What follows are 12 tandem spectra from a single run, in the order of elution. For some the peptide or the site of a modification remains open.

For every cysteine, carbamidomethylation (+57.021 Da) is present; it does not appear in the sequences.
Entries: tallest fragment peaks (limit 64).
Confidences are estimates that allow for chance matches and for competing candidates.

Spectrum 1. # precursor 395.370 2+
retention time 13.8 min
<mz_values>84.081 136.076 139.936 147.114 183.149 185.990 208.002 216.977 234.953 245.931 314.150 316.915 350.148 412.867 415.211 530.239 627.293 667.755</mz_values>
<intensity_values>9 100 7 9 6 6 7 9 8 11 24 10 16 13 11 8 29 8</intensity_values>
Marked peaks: no ion series assigned
Peptide: unassigned

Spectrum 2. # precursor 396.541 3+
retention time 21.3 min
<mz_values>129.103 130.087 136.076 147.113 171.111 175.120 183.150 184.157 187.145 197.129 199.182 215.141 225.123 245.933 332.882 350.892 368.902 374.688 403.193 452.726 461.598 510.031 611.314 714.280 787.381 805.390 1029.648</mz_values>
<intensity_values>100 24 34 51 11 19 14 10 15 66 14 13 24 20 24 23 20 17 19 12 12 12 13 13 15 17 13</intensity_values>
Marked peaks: no ion series assigned
Peptide: unidentified

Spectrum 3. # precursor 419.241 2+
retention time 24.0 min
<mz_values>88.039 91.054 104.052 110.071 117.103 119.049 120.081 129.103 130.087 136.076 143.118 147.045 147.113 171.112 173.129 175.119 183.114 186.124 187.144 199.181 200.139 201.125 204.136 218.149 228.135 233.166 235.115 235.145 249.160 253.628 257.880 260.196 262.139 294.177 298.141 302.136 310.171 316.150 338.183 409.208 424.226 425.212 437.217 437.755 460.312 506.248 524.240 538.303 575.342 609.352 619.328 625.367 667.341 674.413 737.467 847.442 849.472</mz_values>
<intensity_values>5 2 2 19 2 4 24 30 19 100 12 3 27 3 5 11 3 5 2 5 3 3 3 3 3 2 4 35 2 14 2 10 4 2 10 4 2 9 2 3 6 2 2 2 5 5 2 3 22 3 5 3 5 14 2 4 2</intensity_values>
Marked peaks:
147.113  y1
260.196  y2
460.312  y4
575.342  y5
674.413  y6
129.103  y1-H2O
130.087  y1-NH3
235.145  a2
173.129  internal SL-CO
183.114  internal SL-H2O
201.125  internal SL
298.141  internal DSL-H2O
302.136  internal VDS
316.150  internal DSL
88.039  D immonium
136.076  Y immonium
Peptide: YVDSLIK
Estimated probability: 85%
Alternatives: none found

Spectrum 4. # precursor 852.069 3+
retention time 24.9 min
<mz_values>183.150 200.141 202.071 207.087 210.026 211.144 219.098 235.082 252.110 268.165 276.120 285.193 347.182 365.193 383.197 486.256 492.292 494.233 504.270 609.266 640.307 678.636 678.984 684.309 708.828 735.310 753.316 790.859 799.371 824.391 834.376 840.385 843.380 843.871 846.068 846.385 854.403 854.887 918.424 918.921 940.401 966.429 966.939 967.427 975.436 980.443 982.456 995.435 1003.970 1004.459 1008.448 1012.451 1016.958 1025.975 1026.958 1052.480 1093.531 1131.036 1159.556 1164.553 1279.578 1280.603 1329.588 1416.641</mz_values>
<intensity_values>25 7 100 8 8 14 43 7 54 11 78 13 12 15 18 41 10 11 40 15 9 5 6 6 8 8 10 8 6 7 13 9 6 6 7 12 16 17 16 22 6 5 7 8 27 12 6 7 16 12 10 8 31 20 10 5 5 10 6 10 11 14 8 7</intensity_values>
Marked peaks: no ion series assigned
Peptide: unknown

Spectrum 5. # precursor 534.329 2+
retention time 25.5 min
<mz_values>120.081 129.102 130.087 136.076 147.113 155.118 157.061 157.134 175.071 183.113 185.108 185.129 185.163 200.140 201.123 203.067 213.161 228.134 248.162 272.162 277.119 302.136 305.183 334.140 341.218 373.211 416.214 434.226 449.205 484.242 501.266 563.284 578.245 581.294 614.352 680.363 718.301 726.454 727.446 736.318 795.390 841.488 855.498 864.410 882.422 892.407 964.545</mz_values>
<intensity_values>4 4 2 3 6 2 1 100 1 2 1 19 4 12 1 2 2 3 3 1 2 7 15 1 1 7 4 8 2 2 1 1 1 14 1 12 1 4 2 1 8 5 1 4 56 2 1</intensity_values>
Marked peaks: no ion series assigned
Peptide: not identified
Some peaks fit a peptide that may have been co-isolated: AISDVFEGTK (2+), giving y1 147.113, b2 185.129, y2 248.162, b3 272.162, y3 305.183, y4 434.226, y5 581.294, y6 680.363, y7 795.390, y8 882.422

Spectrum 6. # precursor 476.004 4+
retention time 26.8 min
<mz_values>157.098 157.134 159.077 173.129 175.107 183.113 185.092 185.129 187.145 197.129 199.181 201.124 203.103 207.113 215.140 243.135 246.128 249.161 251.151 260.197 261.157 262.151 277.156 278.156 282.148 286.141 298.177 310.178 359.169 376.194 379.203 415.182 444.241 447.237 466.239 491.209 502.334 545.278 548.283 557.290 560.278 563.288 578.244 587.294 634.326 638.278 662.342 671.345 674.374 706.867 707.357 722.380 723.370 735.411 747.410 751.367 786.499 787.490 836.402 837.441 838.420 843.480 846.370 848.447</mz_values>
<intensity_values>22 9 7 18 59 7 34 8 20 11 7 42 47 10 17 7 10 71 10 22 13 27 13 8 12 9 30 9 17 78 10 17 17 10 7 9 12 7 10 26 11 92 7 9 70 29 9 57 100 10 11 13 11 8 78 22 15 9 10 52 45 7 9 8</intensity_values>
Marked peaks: no ion series assigned
Peptide: no reliable match

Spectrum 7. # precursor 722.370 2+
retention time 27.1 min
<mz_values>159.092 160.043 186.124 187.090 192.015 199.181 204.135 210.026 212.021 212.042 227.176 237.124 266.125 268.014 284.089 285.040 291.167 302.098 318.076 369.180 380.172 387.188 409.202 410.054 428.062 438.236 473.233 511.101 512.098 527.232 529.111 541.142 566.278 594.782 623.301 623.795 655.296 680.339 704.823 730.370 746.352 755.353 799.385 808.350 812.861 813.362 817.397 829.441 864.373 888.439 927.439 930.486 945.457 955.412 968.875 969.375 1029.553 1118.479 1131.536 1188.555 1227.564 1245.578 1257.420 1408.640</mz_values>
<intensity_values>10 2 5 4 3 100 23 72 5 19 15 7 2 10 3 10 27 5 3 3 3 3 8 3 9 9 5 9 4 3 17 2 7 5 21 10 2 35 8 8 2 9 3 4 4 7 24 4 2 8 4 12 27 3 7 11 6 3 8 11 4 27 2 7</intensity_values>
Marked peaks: no ion series assigned
Peptide: no confident match

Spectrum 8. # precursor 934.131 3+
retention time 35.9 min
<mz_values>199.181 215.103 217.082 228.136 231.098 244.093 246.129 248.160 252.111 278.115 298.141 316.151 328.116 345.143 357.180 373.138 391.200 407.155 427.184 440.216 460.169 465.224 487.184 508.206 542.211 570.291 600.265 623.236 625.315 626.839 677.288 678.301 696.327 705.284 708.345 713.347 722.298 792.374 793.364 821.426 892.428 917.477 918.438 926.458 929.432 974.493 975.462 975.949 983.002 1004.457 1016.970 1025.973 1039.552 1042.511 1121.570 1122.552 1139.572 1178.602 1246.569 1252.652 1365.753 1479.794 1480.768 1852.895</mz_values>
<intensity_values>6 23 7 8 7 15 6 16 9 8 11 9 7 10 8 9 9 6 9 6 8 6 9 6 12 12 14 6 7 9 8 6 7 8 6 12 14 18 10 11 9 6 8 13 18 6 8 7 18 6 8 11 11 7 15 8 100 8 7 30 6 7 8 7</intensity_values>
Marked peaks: no ion series assigned
Peptide: not identified

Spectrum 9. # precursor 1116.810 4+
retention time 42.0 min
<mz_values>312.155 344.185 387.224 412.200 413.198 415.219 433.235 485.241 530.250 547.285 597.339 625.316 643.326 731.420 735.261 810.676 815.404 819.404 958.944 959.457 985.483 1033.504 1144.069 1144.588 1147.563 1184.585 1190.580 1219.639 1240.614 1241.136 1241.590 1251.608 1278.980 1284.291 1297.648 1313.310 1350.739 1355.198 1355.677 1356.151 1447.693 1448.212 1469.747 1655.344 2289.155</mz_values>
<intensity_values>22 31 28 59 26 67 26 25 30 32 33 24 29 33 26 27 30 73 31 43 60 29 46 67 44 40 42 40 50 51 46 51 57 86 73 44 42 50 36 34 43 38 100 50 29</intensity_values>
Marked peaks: no ion series assigned
Peptide: unassigned

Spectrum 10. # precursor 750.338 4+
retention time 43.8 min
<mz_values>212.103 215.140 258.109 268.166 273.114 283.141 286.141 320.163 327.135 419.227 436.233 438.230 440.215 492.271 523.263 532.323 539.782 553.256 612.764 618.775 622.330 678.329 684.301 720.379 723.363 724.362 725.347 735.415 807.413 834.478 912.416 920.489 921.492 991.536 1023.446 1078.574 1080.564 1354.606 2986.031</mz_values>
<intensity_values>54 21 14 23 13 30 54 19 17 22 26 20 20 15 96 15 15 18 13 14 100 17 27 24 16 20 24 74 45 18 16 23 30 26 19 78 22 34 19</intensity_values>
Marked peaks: no ion series assigned
Peptide: no peptide assigned

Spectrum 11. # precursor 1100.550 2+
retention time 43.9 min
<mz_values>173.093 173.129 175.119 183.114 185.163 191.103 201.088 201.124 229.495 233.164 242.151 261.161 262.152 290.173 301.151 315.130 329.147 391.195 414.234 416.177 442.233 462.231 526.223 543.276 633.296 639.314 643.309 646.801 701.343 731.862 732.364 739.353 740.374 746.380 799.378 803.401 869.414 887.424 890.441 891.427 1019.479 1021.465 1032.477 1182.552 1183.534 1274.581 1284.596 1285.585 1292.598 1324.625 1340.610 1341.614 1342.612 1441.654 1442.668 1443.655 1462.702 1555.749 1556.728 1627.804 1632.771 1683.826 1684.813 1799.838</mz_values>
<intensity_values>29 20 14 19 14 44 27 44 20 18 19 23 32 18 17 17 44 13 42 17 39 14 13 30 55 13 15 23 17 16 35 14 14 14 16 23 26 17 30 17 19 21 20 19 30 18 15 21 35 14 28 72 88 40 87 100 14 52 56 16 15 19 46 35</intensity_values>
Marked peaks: no ion series assigned
Peptide: no confident match

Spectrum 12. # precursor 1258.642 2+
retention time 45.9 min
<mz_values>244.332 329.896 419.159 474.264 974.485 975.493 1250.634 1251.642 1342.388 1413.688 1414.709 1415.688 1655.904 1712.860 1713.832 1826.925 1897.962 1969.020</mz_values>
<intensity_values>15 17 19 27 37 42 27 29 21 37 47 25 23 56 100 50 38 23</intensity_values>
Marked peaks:
474.264  y4
974.485  y9
1250.634  y11
1413.688  y12
1712.860  y15
1713.832  b16
975.493  y18-H2O++
419.159  b4-NH3
1251.642  y11 iso1
Peptide: NSYALAALGEIYYLGNESIGIER
Estimated probability: 90%
Alternatives: none found

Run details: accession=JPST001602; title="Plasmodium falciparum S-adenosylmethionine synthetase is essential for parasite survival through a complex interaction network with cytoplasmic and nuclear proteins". Conditions of this sample: organism: Plasmodium falciparum; strain: NF54; extract: streptavidin pull-down of biotinylated proteins; method: nanoLC-MS/MS Orbitrap Exploris 480 DDA positive mode. Peptides were produced with trypsin as the protease. Frag. method: HCD.